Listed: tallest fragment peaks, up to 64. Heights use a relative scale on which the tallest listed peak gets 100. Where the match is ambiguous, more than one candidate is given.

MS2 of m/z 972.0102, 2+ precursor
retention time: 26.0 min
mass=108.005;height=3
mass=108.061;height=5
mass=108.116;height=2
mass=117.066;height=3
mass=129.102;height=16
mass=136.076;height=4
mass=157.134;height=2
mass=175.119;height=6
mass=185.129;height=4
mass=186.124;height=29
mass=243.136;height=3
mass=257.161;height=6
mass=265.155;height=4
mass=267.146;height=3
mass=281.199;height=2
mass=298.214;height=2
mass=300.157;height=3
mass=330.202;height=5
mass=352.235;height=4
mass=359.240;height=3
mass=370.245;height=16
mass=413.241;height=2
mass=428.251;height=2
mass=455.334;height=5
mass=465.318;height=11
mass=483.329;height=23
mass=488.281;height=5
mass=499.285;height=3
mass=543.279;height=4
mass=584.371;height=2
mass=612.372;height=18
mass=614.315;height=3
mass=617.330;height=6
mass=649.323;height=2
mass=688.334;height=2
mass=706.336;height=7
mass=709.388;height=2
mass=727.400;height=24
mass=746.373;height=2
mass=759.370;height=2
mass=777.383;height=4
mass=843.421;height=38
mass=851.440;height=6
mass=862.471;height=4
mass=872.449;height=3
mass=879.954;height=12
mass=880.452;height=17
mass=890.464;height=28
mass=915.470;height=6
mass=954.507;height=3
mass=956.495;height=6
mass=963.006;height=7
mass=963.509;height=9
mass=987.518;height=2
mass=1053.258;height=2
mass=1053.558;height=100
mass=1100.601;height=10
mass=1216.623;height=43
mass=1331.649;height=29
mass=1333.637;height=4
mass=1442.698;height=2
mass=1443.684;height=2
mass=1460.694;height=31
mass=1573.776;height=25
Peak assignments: {"136.076": "Y immonium", "157.134": "a2", "175.119": "y1", "185.129": "b2", "186.124": "int. GK", "243.136": "int. LE", "257.161": "int. AGK", "352.235": "b4-H2O", "359.240": "y3", "370.245": "b4", "428.251": "int. GKLE", "455.334": "a5", "465.318": "b5-H2O", "483.329": "b5", "488.281": "y4", "612.372": "b6", "617.330": "y5", "709.388": "b7-H2O", "727.400": "b7", "746.373": "y6", "843.421": "y7", "851.440": "y14 2+", "862.471": "a8", "872.449": "b8-H2O", "879.954": "y15 2+", "880.452": "y15 2+ 13C", "890.464": "b8", "915.470": "y16 2+", "963.006": "precursor-H2O 2+", "963.509": "precursor-H2O 2+ 13C", "987.518": "b9", "1053.558": "y9", "1100.601": "b10", "1216.623": "y10", "1331.649": "y11", "1460.694": "y12", "1573.776": "y13"}
Sequences that fit:
1. LAGKLEDYPLPEEELAR	very strong, 99%
Mods: none
Formula: C87H139N21O29
Monoisotopic mass: 1942.0048 Da
Explained intensity: 85%
Bonds covered: 15 of 16
Observed mass: 1942.006 Da

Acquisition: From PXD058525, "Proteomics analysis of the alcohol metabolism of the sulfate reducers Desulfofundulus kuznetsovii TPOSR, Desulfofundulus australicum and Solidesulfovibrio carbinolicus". Recorded for this sample: organism: Desulfofundulus kuznetsovii; strain: TPOSR; material: cells; genotype: wild type; treatment: electron donor: butanol; dose: 5 mM; medium: sulfate basal medium with cobalt and vitamin B12; time: mid-exponential phase; setting: 55 °C. Proteolytic enzyme: trypsin. Spectra from Orbitrap Exploris 480, fragmentation method HCD.